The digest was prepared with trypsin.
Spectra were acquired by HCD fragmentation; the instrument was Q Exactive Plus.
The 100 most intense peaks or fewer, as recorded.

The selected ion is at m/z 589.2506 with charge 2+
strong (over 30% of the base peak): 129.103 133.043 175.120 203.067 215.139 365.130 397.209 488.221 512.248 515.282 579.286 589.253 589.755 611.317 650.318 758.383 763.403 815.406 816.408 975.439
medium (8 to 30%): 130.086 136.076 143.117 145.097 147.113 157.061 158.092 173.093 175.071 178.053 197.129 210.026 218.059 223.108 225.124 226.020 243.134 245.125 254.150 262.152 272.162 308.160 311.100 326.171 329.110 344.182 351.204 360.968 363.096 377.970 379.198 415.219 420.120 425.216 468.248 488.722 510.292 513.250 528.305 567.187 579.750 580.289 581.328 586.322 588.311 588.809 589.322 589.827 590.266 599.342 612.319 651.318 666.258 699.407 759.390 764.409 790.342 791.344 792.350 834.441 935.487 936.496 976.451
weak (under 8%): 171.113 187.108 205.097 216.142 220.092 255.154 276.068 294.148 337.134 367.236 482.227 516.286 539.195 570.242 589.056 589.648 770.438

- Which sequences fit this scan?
  1. SDC(+57.02)GFVSYSR, 99%

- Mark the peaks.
  Imm-C(cam) 133.043
Imm-Y 136.076
y1-NH3 158.092
a2 175.071
y1 175.120
b2 203.067
y2-NH3 245.125
y2 262.152
b3 363.096
C(+57.02)GF internal 365.130
b4 420.120
y3 425.216
y8^2 488.221
y8^2+i 488.722
y4 512.248
y4+i 513.250
a5 539.195
b5 567.187
prec^2 589.253
prec^2+i 589.755
y5 611.317
y5+i 612.319
b6 666.258
y6 758.383
y6+i 759.390
y7 815.406
y7+i 816.408
y8 975.439
y8+i 976.451
Probable co-eluting peptide: ELTALAPSTM(+15.99)K (2+, m/z 589.31): y1 147.113, b2 243.134, y2 294.148, b3 344.182, b4 415.219, y4 482.227, b5 528.305, y5 579.286, b6 599.342, y6 650.318, y7 763.403, y8 834.441, y9 935.487